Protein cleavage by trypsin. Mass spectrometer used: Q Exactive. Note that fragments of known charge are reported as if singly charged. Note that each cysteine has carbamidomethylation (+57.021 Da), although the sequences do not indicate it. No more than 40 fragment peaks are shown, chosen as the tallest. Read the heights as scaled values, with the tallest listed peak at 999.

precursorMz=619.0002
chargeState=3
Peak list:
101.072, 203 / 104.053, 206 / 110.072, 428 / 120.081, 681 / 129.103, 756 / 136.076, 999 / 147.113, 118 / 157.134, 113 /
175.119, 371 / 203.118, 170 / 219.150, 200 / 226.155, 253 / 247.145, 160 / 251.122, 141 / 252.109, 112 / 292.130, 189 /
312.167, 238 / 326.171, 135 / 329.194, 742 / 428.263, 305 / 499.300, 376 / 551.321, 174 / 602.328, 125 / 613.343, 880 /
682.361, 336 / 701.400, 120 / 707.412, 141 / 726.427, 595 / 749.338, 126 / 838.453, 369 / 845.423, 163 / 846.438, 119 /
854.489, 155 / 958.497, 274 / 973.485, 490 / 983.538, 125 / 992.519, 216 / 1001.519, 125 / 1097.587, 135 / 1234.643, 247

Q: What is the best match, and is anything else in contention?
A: GVPKPVEMYQLNAVPGR
Confidence in the match: almost certain, 99%

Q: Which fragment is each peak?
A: Imm-Q (101.072) | Imm-M (104.053) | a2 (129.103) | Imm-Y (136.076) | y1 (175.119) | a3 (226.155) | YQ internal (292.130) | y3-NH3 (312.167) | PVE internal (326.171) | y3 (329.194) | y4 (428.263) | y5 (499.300) | PKPVE internal (551.321) | y6 (613.343) | PKPVEM internal (682.361) | b7 (707.412) | y7 (726.427) | b8 (838.453) | y8 (854.489) | b9 (1001.519)

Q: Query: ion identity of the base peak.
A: mz=136.076; ion=Imm-Y; description=the immonium ion of tyrosine

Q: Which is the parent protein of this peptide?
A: adenylate cyclase (Tb08.6H23.130, Q57U57), residues 1120 to 1136; number of other genes with the same peptide: 16.